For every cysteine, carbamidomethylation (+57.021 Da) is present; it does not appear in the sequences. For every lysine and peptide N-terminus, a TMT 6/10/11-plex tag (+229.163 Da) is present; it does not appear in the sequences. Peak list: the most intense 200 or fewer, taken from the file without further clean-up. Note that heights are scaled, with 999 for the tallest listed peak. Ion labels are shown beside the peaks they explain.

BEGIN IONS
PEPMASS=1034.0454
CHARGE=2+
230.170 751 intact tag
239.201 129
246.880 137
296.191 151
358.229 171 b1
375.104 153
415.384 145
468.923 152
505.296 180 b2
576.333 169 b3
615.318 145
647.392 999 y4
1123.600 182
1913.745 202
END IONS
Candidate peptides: {"QFALELNEMDPSSK": "90%"}
Chemical formula: C85[13C]8H149N19[15N]2O29S | Theoretical neutral mass: 2066.0760 Da | Protein: Oxysterol-binding protein-related protein 3 (OSBPL3, Q9H4L5) | Organism: Homo sapiens | Measured neutral mass: 2066.076 Da | Termini: one end was not made by the enzyme

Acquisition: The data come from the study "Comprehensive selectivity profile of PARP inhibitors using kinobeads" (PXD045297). Sample from Homo sapiens. The protein sample was treated with trypsin for digestion.